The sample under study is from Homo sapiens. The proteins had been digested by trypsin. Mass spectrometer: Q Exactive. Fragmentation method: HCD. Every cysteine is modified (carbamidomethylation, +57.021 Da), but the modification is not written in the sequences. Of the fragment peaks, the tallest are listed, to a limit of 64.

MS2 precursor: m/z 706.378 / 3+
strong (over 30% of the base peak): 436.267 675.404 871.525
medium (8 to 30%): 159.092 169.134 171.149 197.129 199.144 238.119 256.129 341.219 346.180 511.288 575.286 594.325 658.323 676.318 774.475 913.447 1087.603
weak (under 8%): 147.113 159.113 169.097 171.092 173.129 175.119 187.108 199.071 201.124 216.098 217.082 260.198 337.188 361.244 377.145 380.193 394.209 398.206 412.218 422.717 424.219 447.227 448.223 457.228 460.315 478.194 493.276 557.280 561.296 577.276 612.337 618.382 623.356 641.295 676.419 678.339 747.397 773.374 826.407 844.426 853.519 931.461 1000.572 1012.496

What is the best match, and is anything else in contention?
VVM[Oxidation]TQTPASVSEPVGGTVTIK
Estimated probability: 99%
Alternative assignments: -

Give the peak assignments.
871.525 = y9 | 675.404 = y7 | 436.267 = y9++ | 1087.603 = y11 | 774.475 = y8 | 169.134 = internal-PV-CO | 171.149 = a2 | 238.119 = internal-PAS-H2O | 256.129 = internal-PAS | 346.180 = b3 | 658.323 = b6-H2O | 913.447 = b9-H2O | 575.286 = b5 | 199.144 = b2 | 511.288 = b5-CH4SO | 197.129 = internal-PV | 612.337 = b6-CH4SO | 844.426 = b8 | 361.244 = y3 | 931.461 = b9 | 159.113 = internal-SV-CO | 147.113 = y1 | 618.382 = y6 | 1000.572 = y10 | 169.097 = internal-PA | 478.194 = internal-M[Oxidation]TQT | 187.108 = internal-SV | 199.071 = internal-SE-H2O | 412.218 = internal-PVGGT | 217.082 = internal-SE | 447.227 = b4 | 201.124 = internal-TV | 826.407 = b8-H2O | 557.280 = b5-H2O | 398.206 = internal-QTPA | 853.519 = y9-H2O | 460.315 = y4 | 216.098 = internal-GGT | 260.198 = y2 | 173.129 = internal-TV-CO